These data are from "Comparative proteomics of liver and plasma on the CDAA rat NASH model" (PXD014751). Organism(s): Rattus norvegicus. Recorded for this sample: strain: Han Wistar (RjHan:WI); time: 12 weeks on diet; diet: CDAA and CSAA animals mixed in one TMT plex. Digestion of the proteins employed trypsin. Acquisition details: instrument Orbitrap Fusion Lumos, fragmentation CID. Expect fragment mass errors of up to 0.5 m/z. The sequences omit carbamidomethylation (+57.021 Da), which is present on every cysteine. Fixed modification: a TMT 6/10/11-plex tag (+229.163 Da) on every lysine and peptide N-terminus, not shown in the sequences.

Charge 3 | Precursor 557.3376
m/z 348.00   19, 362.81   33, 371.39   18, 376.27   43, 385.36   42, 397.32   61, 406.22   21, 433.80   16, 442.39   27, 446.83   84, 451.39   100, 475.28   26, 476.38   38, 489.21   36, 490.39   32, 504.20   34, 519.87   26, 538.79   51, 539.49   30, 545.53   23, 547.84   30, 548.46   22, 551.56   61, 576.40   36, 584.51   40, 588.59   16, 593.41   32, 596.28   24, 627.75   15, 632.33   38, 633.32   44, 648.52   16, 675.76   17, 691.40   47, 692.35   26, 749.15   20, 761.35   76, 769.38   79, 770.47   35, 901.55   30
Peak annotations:
y1 376.27
y2 475.28
y3 576.40
y4 691.40
y6 901.55
y6^2 451.39
y7^2 519.87
y8^2 548.46
b2 476.38
b4 632.33
b5 769.38
b5^2 385.36
b6^2 433.80
b8^2 547.84
p-18^3 551.56
y4 M+1 692.35
b5 M+1 770.47
Top candidate: VFVGHPLDTVK (99%)
Modifications: only the fixed ones | Monoisotopic mass: 1668.9969 Da | Bonds covered: 9 of 10 | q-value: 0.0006 | Source protein: Mitochondrial carnitine/acylcarnitine carrier protein (Slc25a20, P97521) | Residues: 25-35 | Species: Rattus norvegicus | Order not fixed by the main ion series: V1-F2